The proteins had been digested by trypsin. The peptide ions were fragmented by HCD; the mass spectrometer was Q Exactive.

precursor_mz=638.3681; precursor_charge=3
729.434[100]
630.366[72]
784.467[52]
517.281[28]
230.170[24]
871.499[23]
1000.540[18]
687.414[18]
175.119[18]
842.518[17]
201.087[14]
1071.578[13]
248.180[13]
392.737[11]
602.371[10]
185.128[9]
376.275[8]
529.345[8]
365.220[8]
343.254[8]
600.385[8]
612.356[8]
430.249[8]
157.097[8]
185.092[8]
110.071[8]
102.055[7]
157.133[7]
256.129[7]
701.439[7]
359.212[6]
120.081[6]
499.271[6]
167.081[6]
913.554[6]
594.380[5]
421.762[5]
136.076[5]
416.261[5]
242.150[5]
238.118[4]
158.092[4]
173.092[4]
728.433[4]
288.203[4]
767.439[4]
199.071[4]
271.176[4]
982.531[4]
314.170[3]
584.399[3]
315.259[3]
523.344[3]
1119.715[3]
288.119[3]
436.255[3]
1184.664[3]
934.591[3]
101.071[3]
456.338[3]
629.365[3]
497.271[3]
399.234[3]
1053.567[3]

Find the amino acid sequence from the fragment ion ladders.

Precursor record: m/z 638.3681 | charge 3+ | neutral mass 1912.082 Da.

y series, C-terminal residue first, counted from water plus a proton (19.018):
y1 175.119: +156.101 = R
y2 288.203: +113.084 = L/I
y3 416.261: +128.058 = Q
y4 529.345: +113.084 = L/I
y5 600.385: +71.040 = A
y6 687.414: +87.029 = S
y7 784.467: +97.053 = P
y8 871.499: +87.032 = S
y9 1000.540: +129.041 = E
y10 1071.578: +71.038 = A
y11 1184.664: +113.086 = L/I
Delta mass, final y ion to intact peptide (MH+): 728.43 = a gap (residues unknown)

b series, read from the N-terminus, beginning at a proton (1.007):
b1 359.212: +358.205 = E with the terminal +229.16
b2 430.249: +71.037 = A
b3 517.281: +87.032 = S
b4 630.366: +113.085 = L/I
b5 729.434: +99.068 = V
b6 842.518: +113.084 = L/I
b7 913.554: +71.036 = A

[TMT6plex]-EASLVIAESPSALQLR is the matched peptide, and its calculated mass is 1912.083 Da. The steps do not tell L from I, so the letters chosen there are not shown by the ladders.

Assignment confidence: high, 99%
Matched peaks:
ion	m/z
imm Q	101.071
imm E	102.055
SP-CO internal	157.097
IA-CO internal	157.133
y1-NH3	158.092
SP-H2O internal	167.081
AE-CO internal	173.092
y1	175.119
SP internal	185.092
IA internal	185.128
AE internal	201.087
intact tag	230.170
PSA-H2O internal	238.118
LQ internal	242.150
PSA internal	256.129
y2-NH3	271.176
AES internal	288.119
y2	288.203
IAE internal	314.170
b1	359.212
y7++	392.737
y3-NH3	399.234
y3	416.261
b2	430.249
y8++	436.255
PSALQ internal	497.271
b3-H2O	499.271
b3	517.281
y4	529.345
y5	600.385
a4	602.371
b4-H2O	612.356
b4	630.366
y6	687.414
a5	701.439
b5	729.434
y7-NH3	767.439
y7	784.467
b6	842.518
y8	871.499
b7	913.554
y9-H2O	982.531
y9	1000.540
y10-H2O	1053.567
y10	1071.578
y11	1184.664